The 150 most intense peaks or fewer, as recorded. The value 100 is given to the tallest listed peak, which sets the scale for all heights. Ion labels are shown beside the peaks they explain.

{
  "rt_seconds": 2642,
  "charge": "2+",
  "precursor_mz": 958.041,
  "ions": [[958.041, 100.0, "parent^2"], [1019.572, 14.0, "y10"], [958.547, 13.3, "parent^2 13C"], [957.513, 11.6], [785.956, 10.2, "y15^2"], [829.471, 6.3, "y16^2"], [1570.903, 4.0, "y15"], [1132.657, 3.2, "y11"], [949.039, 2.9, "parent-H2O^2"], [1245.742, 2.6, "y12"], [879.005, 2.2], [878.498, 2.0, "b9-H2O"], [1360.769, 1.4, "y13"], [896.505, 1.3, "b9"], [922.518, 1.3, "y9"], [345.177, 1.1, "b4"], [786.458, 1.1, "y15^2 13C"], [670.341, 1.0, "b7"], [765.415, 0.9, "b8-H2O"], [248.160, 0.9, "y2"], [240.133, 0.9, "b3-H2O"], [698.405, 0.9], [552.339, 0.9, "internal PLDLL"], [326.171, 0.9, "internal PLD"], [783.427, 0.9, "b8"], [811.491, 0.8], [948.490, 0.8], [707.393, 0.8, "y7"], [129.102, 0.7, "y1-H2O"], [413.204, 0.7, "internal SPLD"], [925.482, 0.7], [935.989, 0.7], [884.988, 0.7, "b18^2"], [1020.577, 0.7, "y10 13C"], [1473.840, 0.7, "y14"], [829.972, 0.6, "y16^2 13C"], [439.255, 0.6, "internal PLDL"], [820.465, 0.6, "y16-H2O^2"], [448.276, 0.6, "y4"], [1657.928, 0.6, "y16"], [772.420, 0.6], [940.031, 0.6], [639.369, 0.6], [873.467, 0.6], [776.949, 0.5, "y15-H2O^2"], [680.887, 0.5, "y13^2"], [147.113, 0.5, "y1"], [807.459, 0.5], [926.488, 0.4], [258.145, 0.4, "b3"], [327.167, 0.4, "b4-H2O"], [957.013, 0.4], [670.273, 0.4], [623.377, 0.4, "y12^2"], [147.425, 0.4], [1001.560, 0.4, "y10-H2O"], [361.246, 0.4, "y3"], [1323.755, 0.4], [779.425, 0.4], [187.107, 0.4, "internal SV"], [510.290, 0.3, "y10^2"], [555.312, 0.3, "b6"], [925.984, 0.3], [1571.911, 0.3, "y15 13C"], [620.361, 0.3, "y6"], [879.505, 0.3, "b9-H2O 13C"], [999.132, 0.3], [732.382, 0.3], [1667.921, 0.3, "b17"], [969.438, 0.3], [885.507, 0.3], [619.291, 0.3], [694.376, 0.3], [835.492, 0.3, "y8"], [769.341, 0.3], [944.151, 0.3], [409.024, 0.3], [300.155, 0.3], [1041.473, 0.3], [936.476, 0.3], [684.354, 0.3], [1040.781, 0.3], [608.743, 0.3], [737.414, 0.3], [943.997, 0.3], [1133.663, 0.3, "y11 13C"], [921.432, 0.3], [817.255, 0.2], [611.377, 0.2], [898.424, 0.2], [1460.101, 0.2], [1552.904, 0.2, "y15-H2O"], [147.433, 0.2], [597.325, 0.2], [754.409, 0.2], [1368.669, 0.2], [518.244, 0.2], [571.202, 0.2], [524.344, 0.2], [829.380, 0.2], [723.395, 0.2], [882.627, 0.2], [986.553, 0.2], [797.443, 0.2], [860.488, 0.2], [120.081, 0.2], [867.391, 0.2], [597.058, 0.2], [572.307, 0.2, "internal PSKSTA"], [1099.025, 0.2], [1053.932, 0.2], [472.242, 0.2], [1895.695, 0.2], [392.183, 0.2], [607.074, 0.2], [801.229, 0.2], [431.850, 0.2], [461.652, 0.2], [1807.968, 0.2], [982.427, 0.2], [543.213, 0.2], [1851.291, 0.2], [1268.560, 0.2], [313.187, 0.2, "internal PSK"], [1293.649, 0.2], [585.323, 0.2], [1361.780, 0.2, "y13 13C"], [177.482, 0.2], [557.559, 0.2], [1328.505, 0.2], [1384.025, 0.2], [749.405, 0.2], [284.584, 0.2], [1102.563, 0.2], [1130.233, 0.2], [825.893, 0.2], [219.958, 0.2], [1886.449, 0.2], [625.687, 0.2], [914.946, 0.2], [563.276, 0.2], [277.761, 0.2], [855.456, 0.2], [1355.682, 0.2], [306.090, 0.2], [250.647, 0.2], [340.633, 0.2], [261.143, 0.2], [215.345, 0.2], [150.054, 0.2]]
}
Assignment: ASVSPLDLLPSKSTASLTK [0.99]
PTMs: none
Matched intensity: 82%

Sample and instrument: Recorded for this sample: run type: standard. Fragmentation was done with HCD. Sample: chemically synthesised peptides.